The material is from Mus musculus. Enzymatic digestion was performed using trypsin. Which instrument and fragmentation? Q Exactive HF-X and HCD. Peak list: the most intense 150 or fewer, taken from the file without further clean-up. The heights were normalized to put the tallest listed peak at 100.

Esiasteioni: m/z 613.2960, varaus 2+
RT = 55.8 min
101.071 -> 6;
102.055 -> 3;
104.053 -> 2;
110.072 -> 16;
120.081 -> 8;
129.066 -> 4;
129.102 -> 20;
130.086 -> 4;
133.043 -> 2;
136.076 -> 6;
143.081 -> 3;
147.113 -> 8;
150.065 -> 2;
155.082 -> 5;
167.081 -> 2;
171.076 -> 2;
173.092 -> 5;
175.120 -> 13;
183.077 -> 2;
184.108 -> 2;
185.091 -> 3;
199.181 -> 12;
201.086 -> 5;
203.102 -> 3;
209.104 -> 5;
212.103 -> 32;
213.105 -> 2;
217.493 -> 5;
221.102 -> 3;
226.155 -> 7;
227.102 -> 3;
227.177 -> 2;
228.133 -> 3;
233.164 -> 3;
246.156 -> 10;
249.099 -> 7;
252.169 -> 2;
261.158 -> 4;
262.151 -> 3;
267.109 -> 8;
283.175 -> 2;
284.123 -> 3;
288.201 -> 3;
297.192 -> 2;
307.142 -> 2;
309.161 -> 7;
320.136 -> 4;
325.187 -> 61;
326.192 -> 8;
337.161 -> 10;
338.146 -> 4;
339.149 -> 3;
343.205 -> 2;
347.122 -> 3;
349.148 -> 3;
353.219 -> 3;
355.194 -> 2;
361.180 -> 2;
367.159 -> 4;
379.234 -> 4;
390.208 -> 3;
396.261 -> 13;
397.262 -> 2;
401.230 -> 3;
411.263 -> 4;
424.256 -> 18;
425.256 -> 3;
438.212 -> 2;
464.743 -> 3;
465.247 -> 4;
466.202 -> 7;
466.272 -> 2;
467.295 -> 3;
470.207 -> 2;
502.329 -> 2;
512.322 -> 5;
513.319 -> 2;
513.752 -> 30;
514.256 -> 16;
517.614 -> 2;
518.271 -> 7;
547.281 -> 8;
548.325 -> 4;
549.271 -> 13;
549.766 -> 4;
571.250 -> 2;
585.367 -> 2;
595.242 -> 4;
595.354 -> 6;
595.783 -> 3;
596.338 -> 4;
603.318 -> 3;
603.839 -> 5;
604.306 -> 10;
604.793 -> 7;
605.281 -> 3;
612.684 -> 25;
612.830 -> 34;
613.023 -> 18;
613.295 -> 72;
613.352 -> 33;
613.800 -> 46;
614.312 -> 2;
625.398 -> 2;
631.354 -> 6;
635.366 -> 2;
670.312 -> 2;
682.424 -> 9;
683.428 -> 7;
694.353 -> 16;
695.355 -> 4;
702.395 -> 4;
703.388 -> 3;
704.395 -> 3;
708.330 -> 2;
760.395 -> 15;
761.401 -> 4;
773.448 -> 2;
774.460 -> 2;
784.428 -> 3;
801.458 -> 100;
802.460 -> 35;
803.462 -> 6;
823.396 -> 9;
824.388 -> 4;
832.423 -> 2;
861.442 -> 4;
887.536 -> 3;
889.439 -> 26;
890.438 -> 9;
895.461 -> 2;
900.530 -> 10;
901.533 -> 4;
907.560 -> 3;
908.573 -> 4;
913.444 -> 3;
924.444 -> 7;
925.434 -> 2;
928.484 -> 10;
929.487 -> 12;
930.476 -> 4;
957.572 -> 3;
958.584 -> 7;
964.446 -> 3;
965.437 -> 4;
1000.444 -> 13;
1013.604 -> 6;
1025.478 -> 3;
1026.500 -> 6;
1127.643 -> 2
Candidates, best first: {"GAAHEELQQSR": "probable"}
Modified residues: none
Elemental formula: C49H80N18O19
Monoisotopic mass: 1224.5847 Da
Intensity explained: 19%
Cleavages seen: 9 of 10
Protein's organism: Mus musculus
Specificity: one end was not made by the enzyme
Residues the ladder does not order: G1-A2
Peak identities: y8++ (513.752), y7 (889.439), y8++ M+1 (514.256), imm H (110.072), y6 (760.395), y1 (175.120), y9++ (549.271), b4 (337.161), y7 M+1 (890.438), parent-NH3++ (604.793), b5 (466.202), y4 (518.271), y5 (631.354), y8 (1026.500), a2 (101.071), int(AHE-H2O) (320.136), y6 M+1 (761.401), b6 (595.242), b2 (129.066), int(AHE) (338.146), y3 (390.208), b9 (964.446), imm E (102.055), y2 (262.151), a5 (438.212), b7 (708.330)